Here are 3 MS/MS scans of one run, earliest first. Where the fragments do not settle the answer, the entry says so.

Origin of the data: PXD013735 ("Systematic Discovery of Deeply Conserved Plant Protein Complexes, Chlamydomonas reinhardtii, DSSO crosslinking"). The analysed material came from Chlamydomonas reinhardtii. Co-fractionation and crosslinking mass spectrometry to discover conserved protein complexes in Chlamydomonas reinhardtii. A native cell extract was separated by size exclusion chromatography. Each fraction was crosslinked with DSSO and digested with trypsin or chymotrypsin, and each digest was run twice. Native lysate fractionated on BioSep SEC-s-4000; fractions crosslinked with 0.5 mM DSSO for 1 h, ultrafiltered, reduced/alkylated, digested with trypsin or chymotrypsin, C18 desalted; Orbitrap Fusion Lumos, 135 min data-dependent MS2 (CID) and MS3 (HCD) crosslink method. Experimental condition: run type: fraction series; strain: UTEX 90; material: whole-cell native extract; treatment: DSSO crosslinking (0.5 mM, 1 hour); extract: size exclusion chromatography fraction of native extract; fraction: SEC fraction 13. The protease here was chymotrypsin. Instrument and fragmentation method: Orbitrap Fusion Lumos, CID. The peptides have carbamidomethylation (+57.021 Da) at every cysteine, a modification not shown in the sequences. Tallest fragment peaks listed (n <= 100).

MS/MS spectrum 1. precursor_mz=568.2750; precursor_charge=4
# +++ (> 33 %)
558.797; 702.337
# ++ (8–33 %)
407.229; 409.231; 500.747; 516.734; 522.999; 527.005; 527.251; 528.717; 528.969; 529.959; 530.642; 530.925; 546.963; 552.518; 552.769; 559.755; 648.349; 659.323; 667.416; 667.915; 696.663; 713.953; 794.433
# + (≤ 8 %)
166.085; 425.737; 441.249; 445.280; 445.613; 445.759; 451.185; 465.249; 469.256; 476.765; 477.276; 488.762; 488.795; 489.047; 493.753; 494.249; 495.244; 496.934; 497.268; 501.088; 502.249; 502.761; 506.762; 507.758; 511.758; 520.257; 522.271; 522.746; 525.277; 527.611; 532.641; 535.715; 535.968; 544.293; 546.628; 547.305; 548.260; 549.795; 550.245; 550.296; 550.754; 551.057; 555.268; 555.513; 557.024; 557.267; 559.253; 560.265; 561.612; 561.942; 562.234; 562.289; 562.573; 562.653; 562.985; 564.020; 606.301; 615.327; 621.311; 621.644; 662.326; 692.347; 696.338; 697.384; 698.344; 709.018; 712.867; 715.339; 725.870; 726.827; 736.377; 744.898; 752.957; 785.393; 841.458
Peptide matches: not identified
Precursor neutral mass: 2269.071 Da

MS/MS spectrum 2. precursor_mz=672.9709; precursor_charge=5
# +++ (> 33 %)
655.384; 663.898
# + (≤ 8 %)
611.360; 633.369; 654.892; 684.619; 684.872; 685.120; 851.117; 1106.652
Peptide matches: no peptide assigned
Precursor neutral mass: 3359.818 Da

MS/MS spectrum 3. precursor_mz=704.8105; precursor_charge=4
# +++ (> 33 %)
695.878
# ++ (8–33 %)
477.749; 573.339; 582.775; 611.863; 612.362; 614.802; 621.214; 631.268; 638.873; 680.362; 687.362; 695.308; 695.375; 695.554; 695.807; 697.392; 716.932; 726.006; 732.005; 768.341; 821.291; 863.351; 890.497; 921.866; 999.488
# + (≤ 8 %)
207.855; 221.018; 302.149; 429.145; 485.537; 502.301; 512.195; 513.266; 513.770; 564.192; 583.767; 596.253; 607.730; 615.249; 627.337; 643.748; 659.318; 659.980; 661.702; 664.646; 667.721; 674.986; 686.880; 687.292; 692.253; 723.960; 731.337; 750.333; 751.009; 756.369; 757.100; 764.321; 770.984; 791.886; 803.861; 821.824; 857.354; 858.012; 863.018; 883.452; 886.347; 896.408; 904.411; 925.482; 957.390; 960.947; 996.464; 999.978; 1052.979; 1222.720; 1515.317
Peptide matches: unknown
Precursor neutral mass: 2815.213 Da